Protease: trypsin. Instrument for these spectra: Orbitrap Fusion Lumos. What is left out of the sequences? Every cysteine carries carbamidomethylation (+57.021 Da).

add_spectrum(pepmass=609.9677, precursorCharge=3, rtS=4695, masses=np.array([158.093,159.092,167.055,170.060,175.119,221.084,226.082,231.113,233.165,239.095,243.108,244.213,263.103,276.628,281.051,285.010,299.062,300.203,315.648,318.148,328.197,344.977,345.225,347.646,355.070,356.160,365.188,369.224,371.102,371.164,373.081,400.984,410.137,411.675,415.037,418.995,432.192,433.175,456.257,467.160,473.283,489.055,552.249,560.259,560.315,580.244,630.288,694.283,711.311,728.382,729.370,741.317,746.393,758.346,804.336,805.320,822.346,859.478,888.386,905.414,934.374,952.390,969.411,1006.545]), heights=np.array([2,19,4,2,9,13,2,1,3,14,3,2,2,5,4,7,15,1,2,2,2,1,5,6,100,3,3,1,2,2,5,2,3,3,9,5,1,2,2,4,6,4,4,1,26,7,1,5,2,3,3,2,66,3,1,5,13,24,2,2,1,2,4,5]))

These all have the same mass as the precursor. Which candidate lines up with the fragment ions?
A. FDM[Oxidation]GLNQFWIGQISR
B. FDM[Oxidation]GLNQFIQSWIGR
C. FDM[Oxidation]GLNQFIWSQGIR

Answer: C
Per candidate, the matched b and y ions number 11 for A, 12 for B and 14 for C.

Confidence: firm
Assigned peaks: y6 = 746.393, y5 = 560.315, y7 = 859.478, imm W = 159.092, b7 = 822.346, y1 = 175.119, b5 = 580.244, y4 = 473.283, y8 = 1006.545, y3 = 345.225, b7-17 = 805.320, b6 = 694.283, b8 = 969.411, b4 = 467.160, a5 = 552.249, b7-64 = 758.346, NQ internal = 243.108, y6-17^2 = 365.188, b3 = 410.137, y6-18 = 728.382, y6-17 = 729.370, b8-17 = 952.390, DM[Oxidation]GL internal = 433.175, b8-64 = 905.414, y3-17 = 328.197, y1-17 = 158.093, y4-17 = 456.257, b2 = 263.103, M[Oxidation]GL internal = 318.148, b6-64 = 630.288, M[Oxidation]GLN internal = 432.192, b7-18 = 804.336